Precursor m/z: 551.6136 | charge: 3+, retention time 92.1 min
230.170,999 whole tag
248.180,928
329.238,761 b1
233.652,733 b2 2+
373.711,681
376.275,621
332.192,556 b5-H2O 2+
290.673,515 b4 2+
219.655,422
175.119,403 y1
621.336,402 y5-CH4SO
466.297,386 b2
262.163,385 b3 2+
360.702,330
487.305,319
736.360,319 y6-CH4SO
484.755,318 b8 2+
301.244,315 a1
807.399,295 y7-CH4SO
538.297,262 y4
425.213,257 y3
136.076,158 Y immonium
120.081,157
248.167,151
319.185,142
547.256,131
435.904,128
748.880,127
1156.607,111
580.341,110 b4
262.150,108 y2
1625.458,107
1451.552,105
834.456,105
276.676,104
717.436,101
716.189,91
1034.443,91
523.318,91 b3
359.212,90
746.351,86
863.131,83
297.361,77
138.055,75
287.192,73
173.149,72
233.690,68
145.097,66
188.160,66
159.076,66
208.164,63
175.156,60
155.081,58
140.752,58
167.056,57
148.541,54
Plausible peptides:
1. [TMT6plex]-VHGGTTADM[Oxidation]IYSR (0.99)
PTMs: a TMT 6/10/11-plex tag on the N-terminus and oxidation on M9 | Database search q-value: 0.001 | From protein: E3 ubiquitin-protein ligase RNF213 (RNF213, Q63HN8) | Position in protein: 2451-2463 | Taxon: Homo sapiens

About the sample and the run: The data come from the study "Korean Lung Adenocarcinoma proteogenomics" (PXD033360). The biological source of the sample is Homo sapiens. The sample: material: lung tissue; clinical group: never-smoker lung adenocarcinoma without EGFR or ALK alteration; extract: tryptic peptides, high-pH reversed-phase fraction, global proteome; fraction: 13. The protein sample was treated with trypsin for digestion. The fragmentation method was HCD, and the measurements were made on Q Exactive.